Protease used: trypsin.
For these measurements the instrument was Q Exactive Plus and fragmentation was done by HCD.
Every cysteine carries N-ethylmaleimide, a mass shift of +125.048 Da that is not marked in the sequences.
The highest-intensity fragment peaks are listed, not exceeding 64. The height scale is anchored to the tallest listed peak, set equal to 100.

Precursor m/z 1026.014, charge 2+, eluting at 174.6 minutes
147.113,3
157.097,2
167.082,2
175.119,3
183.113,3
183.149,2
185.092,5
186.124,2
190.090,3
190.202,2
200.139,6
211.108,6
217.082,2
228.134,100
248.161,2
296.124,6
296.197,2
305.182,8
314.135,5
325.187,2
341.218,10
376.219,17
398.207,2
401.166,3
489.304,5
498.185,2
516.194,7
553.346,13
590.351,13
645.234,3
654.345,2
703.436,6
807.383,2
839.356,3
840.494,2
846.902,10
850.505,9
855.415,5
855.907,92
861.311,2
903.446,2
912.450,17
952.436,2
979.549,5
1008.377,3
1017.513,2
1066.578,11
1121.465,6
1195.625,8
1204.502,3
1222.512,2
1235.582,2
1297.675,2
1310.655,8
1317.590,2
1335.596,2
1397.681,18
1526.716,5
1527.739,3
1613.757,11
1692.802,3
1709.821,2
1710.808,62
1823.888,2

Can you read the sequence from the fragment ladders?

The neutral mass calculated from the precursor m/z 1026.014 and charge 2+ is 2050.013 Da.

y-ion ladder, read starting at the C-terminus, from H2O plus a proton (19.018):
y1 147.113: +128.095 = K
y2 248.161: +101.048 = T
y3 305.182: +57.021 = G
y4 376.219: +71.037 = A
y5 489.304: +113.085 = L/I
y6 590.351: +101.047 = T
y7 703.436: +113.085 = L/I
y8 850.505: +147.069 = F
y9 979.549: +129.044 = E
y10 1066.578: +87.029 = S
y11 1195.625: +129.047 = E
y12 1310.655: +115.030 = D
y13 1397.681: +87.026 = S
y14 1526.716: +129.035 = a gap consistent with E
y15 1613.757: +87.041 = S
y16 1710.808: +97.051 = P
y17 1823.888: +113.080 = L/I
Going from the last y ion to the whole peptide (MH+): 227.13 = possibly A + R, or L/I + N, or Q + V (order not shown)

b series read N-terminus first; origin at a proton (1.007):
b2 228.134: +227.127 = possibly A + R, or L/I + N, or Q + V (order not shown)
b3 341.218: +113.084 = L/I
b? 654.345: +313.127 = an open gap

Sequence with mass gaps: <gap 227.127>LPS<gap 129.035>SDESEFLTLAGTK. L is written for L/I.

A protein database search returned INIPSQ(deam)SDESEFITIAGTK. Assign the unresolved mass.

- IN: calculated 227.127, observed 227.127
- Q(deam): calculated 129.043, observed 129.035
The whole peptide comes to 2050.011 Da, against 2050.013 measured.

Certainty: 99%
Peak labels: y1 (147.113), int PS-CO (157.097), int PS-H2O (167.082), int PS (185.092), a2 (200.139), b2-NH3 (211.108), int SQ(deam) (217.082), b2 (228.134), y2 (248.161), int PSQ(deam)-H2O (296.124), y3 (305.182), int PSQ(deam) (314.135), int NIP (325.187), b3 (341.218), y4 (376.219), int PSQ(deam)S (401.166), y5 (489.304), int PSQ(deam)SD (516.194), y6 (590.351), int PSQ(deam)SDE (645.234), b6 (654.345), y7 (703.436), y15 2+ (807.383), y16-H2O 2+ (846.902), y8 (850.505), y16 2+ (855.907), y17-H2O 2+ (903.446), y17 2+ (912.450), y9 (979.549), y10 (1066.578), y11 (1195.625), y12 (1310.655), y13 (1397.681), y14 (1526.716), y15 (1613.757), y16-H2O (1692.802), y16 (1710.808), y17 (1823.888)